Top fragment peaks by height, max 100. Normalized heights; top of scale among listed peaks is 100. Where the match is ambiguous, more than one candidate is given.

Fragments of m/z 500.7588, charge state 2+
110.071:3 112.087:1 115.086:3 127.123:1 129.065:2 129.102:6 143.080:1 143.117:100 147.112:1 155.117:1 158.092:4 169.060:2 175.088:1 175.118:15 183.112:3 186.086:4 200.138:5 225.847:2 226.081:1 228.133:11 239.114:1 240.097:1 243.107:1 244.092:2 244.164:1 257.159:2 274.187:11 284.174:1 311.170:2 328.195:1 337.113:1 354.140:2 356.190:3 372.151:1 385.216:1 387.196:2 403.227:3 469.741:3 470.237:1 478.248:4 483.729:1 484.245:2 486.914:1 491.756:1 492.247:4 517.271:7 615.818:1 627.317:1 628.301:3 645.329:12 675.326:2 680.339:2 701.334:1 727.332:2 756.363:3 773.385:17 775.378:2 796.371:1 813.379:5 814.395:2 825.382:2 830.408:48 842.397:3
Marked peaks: [(175.118, "y1 +R"), (274.187, "y2 +V"), (403.227, "y3 +E"), (517.271, "y4 +N"), (645.329, "y5 +Q"), (773.385, "y6 +Q"), (387.196, "y6(2+)"), (830.408, "y7 +G"), (228.133, "b2 +[Carbamidomethyl]-IG"), (356.190, "b3 +Q"), (484.245, "b4 +Q"), (727.332, "b6 +NE"), (158.092, "y1-NH3"), (257.159, "y2-NH3"), (385.216, "y3-H2O"), (627.317, "y5-H2O"), (628.301, "y5-NH3"), (756.363, "y6-NH3"), (813.379, "y7-NH3"), (143.117, "a1"), (200.138, "a2"), (328.195, "a3"), (491.756, "p-H2O(2+)"), (492.247, "p-NH3(2+)"), (186.086, "internal-GQ"), (226.081, "internal-NE-H2O"), (243.107, "internal-QN"), (244.092, "internal-NE"), (354.140, "internal-QNE-H2O"), (372.151, "internal-QNE"), (112.087, "Imm-R-NH3")]
Best hit: [Carbamidomethyl]-IGQQNEVR, good
Monoisotopic mass: 999.5098 Da; Precursor error: -6.7 ppm; Matched intensity: 82%

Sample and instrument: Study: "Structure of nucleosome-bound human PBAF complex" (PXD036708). The sample comes from Homo sapiens. Recorded for this sample: strain: Expi293F; material: purified recombinant PBAF complex bound to acetylated nucleosome; treatment: DSS cross-linking with ADP-BeF3. Enzymatic digestion was performed using trypsin. The peptide ions were fragmented by HCD; the mass spectrometer was Q Exactive.